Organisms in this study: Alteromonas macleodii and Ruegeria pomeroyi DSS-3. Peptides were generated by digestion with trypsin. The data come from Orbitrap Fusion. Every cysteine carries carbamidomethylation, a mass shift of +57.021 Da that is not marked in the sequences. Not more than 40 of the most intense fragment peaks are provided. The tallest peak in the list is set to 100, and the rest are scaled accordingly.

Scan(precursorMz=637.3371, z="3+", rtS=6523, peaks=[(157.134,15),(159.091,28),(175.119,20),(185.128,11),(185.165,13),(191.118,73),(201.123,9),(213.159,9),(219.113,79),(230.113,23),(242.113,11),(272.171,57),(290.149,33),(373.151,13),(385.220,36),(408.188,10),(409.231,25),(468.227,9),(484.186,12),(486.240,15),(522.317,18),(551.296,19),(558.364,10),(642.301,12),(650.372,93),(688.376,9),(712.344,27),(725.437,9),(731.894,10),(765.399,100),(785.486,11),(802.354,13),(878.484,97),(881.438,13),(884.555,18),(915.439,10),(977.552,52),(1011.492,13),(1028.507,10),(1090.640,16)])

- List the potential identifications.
  - FATQSGPMLVIDGALHPR (0.99)

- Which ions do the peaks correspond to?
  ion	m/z
int AL-CO	157.134
y1	175.119
int AL	185.128
int LV-CO	185.165
a2	191.118
int LV	213.159
b2	219.113
int TQ	230.113
int SGP	242.113
y2	272.171
int SGPM	373.151
y3	409.231
y4	522.317
y6	650.372
y13²⁺	688.376
y14²⁺	731.894
y7	765.399
b8-H2O	802.354
y8	878.484
b9-H2O	915.439
y9	977.552
y10	1090.640
Probable second peptide in the scan: AFAVVNLGLIQK, charge 2, m/z 636.89; its peaks: b3 290.149, y5 558.364, y7 785.486, y8 884.555